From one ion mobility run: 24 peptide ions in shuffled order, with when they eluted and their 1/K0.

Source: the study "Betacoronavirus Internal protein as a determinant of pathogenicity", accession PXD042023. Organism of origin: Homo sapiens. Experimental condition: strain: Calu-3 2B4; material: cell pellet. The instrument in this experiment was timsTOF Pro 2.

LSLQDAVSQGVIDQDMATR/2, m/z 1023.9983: 45.5 min, 1/K0 1.187
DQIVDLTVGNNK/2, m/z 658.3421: 37.2 min, 1/K0 0.933
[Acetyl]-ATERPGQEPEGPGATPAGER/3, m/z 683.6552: 47.7 min, 1/K0 0.880
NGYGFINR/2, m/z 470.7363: 34.4 min, 1/K0 0.815
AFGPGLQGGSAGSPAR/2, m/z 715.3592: 33.0 min, 1/K0 0.953
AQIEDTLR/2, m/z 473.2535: 36.9 min, 1/K0 0.828
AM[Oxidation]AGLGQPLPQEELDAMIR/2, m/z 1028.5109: 47.7 min, 1/K0 1.174
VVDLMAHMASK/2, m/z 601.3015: 42.7 min, 1/K0 0.928
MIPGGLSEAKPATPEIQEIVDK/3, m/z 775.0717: 46.4 min, 1/K0 0.930
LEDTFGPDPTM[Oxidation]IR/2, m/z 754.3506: 39.3 min, 1/K0 0.997
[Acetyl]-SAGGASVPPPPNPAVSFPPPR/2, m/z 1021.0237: 43.0 min, 1/K0 1.152
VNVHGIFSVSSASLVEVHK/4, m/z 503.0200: 49.1 min, 1/K0 0.839
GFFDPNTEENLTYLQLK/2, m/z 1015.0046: 50.2 min, 1/K0 1.173
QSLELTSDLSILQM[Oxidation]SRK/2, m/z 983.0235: 49.6 min, 1/K0 1.150
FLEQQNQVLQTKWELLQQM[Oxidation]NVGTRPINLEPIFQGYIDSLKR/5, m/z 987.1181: 55.7 min, 1/K0 1.117
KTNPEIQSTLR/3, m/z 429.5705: 35.9 min, 1/K0 0.700
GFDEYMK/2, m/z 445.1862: 33.7 min, 1/K0 0.798
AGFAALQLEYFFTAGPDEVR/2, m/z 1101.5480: 55.7 min, 1/K0 1.222
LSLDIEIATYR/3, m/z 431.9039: 42.9 min, 1/K0 0.764
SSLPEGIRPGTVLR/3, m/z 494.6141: 43.5 min, 1/K0 0.767
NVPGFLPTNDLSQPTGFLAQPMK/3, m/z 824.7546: 51.2 min, 1/K0 1.048
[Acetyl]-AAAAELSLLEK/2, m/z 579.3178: 48.7 min, 1/K0 0.885
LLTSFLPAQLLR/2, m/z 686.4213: 53.4 min, 1/K0 0.967
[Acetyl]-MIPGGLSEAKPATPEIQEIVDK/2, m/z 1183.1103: 49.0 min, 1/K0 1.354